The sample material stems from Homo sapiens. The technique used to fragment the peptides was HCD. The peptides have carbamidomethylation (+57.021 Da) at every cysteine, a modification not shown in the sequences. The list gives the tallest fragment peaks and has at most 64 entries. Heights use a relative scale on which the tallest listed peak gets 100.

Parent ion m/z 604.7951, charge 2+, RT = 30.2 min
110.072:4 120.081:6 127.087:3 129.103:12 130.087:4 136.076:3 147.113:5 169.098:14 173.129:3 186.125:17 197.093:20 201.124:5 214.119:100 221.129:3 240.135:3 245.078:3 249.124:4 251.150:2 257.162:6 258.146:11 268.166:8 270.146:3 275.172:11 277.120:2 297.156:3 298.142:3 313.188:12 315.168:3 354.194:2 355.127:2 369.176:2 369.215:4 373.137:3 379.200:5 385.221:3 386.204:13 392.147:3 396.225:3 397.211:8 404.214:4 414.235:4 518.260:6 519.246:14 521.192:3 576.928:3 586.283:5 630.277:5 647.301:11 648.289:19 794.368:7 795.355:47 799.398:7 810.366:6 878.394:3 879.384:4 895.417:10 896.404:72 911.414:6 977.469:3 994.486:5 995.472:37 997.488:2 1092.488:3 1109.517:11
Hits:
1. VNVTFEDQ[+0.9840]QK - almost certain
PTMs: deamidation on Q8; Calculated mass: 1207.5721 Da; Precursor mass error: +2.9 ppm; Explained intensity: 79%; Precursor neutral mass: 1207.576 Da
Matched peaks:
- 214.119: b(2)
- 896.404: y(7)
- 795.355: y(6)
- 995.472: y(8)
- 197.093: b(2)-NH3
- 648.289: y(5)
- 186.125: a(2)
- 519.246: y(4)
- 386.204: y(3)-H2O
- 129.103: y(1)-H2O
- 313.188: b(3)
- 1109.517: y(9)
- 258.146: y(2)-NH3
- 275.172: y(2)
- 397.211: b(4)-NH3
- 257.162: y(2)-H2O
- 120.081: F immonium
- 201.124: internal VT
- 630.277: y(5)-H2O
- 147.113: y(1)
- 249.124: internal TF
- 404.214: y(3)
- 414.235: b(4)
- 879.384: y(7)-NH3
- 130.087: y(1)-NH3
- 245.078: internal ED
- 221.129: internal TF-CO
- 396.225: b(4)-H2O
- 297.156: internal NVT-H2O
- 1092.488: y(9)-NH3
- 392.147: internal FED
- 173.129: internal VT-CO
- 373.137: internal DQ[+0.9840]Q
- 521.192: internal FEDQ[+0.9840]
- 315.168: internal NVT
- 878.394: y(7)-H2O
- 977.469: y(8)-H2O
- 277.120: internal FE